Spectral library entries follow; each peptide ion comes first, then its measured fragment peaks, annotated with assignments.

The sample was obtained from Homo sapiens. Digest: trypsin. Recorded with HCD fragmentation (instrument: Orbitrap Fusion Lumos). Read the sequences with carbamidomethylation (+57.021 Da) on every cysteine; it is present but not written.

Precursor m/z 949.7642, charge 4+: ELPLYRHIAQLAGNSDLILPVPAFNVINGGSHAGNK
169.097 → 13 <internal-PA>
169.133 → 16 <internal-PV-CO>
178.308 → 23
178.315 → 32
197.128 → 15 <internal-PV>
215.139 → 20 <a2>
316.165 → 8 <internal-PAF>
365.218 → 9 <internal-PVPA>
389.214 → 10 <y4>
430.208 → 22 <internal-PAFN>
490.277 → 10
529.277 → 17 <internal-PAFNV>
546.819 → 8
611.341 → 27 <b10(2+)>
667.881 → 16 <b11(2+)>
703.401 → 19 <b12(2+)>
727.347 → 28 <y8>
733.364 → 16 <y15-NH3(2+)>
741.876 → 87 <y15(2+)>
755.371 → 12
768.899 → 19
788.933 → 10 <b14(2+)>
789.435 → 13 <b14(2+) M+1>
825.441 → 16
832.448 → 9 <b15(2+)>
832.950 → 10 <b15(2+) M+1>
839.936 → 43 <y17(2+)>
841.390 → 65 <y9>
877.416 → 22
880.957 → 14 <b16-H2O(2+)>
881.455 → 23 <b16-NH3(2+)>
881.982 → 12
889.962 → 92 <b16(2+)>
896.478 → 34 <y18(2+)>
932.506 → 15
937.497 → 15 <b17-H2O(2+)>
937.996 → 23 <b17-NH3(2+)>
939.023 → 11
946.504 → 100 <b17(2+)>
954.474 → 70 <y10>
994.039 → 13 <b18-H2O(2+)>
994.537 → 21 <b18-NH3(2+)>
1003.046 → 95 <b18(2+)>
1022.577 → 16 <b8>
1047.518 → 9
1050.582 → 9 <b19-H2O(2+)>
1051.081 → 16 <b19-NH3(2+)>
1053.541 → 14 <y11>
1059.588 → 67 <b19(2+)>
1093.617 → 14 <b9>
1108.116 → 8 <b20(2+)>
1148.564 → 9
1157.647 → 42 <b21(2+)>
1167.585 → 29 <y12>
1221.675 → 13 <b10>
1314.653 → 18 <y13>
1334.755 → 9 <b11>
1335.755 → 10 <b11 M+1>
1405.792 → 12 <b12>
1465.716 → 15 <y15-NH3>
1482.742 → 100 <y15>
1661.840 → 10 <y17-NH3>
1678.861 → 56 <y17>
1791.946 → 8 <y18>
ID confidence: firm

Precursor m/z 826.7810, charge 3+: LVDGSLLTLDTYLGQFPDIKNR
173.128 → 7 <internal-SL-CO>
175.119 → 9 <y1>
178.309 → 74
178.316 → 36
185.164 → 100 <a2>
200.139 → 12
201.123 → 10 <internal-SL>
213.159 → 31 <b2>
215.139 → 10 <internal-LT>
227.175 → 11 <internal-LL>
228.134 → 16
251.067 → 8
260.087 → 16 <internal-DGS>
284.185 → 8
286.140 → 9
289.161 → 9 <y2>
328.187 → 13 <b3>
347.135 → 10
355.161 → 28
356.192 → 42
373.172 → 19 <internal-DGSL>
417.257 → 18 <y3>
454.230 → 8 <b5-H2O>
486.256 → 17
530.340 → 43 <y4>
569.293 → 13
576.266 → 7
592.815 → 17
685.334 → 15
697.341 → 9
703.344 → 24
726.386 → 10 <y12(2+)>
742.420 → 84 <y6>
765.301 → 9
783.311 → 10
784.400 → 15
794.380 → 12
817.998 → 13
840.440 → 16 <y14(2+)>
882.457 → 7 <y15-NH3(2+)>
889.487 → 39 <y7>
890.964 → 29 <y15(2+)>
947.504 → 30 <y16(2+)>
1004.550 → 12
1017.547 → 15 <y8>
1057.543 → 11 <y9-NH3>
1064.572 → 9
1067.074 → 7 <y19-H2O(2+)>
1074.567 → 93 <y9>
1092.564 → 10
1125.081 → 15 <y20-NH3(2+)>
1133.587 → 47 <y20(2+)>
1184.620 → 91
1187.650 → 50 <y10>
1193.616 → 14
1207.551 → 8
1297.700 → 9
1298.705 → 9
1350.714 → 24 <y11>
1451.764 → 21 <y12>
1566.785 → 41 <y13>
1679.870 → 17 <y14>
1680.875 → 20 <y14 M+1>
1780.917 → 23 <y15>
ID confidence: firm

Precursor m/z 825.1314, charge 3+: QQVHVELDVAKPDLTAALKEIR
178.309 → 4
200.139 → 9 <internal-AK>
213.087 → 4 <internal-PD>
239.114 → 4 <b2-H2O>
240.098 → 4 <b2-NH3>
257.124 → 7 <b2>
288.203 → 11 <y2>
326.171 → 5 <internal-PDL>
327.130 → 9
356.193 → 4 <b3>
412.219 → 7 <internal-AKPD>
440.214 → 11
466.235 → 6 <b8-H2O(2+)>
475.241 → 6 <b8(2+)>
476.225 → 8 <b4-NH3>
507.819 → 4 <y9(2+)>
545.341 → 4 <y4>
555.241 → 5
575.294 → 6 <b5-NH3>
587.278 → 5
592.320 → 5 <b5>
613.859 → 26 <y11(2+)>
624.263 → 6
642.273 → 6
658.425 → 5 <y5>
677.906 → 9 <y12(2+)>
693.358 → 4
704.337 → 7 <b6-NH3>
707.070 → 5
721.365 → 4 <b6>
729.462 → 9 <y6>
762.959 → 5 <y14(2+)>
800.499 → 12 <y7>
813.453 → 4
813.787 → 6
817.422 → 4 <b7-NH3>
819.127 → 25 <p-H2O(3+)>
819.459 → 60 <p-NH3(3+)>
877.015 → 4 <y16(2+)>
877.515 → 4 <y16(2+) M+1>
896.484 → 46
901.547 → 17 <y8>
931.463 → 7 <b8-H2O>
932.449 → 15 <b8-NH3>
941.535 → 11 <y17(2+)>
949.473 → 9 <b8>
991.070 → 9 <y18(2+)>
1009.568 → 5
1014.630 → 14 <y9>
1030.532 → 5 <b9-H2O>
1031.518 → 12 <b9-NH3>
1048.541 → 10 <b9>
1059.599 → 13 <y19(2+)>
1096.599 → 8
1101.568 → 9 <b10-H2O>
1102.557 → 20 <b10-NH3>
1109.134 → 7 <y20(2+)>
1119.579 → 15 <b10>
1129.657 → 8 <y10>
1211.626 → 10
1226.710 → 100 <y11>
1230.653 → 5 <b11-NH3>
1354.805 → 4 <y12>
1425.841 → 5 <y13>
ID confidence: firm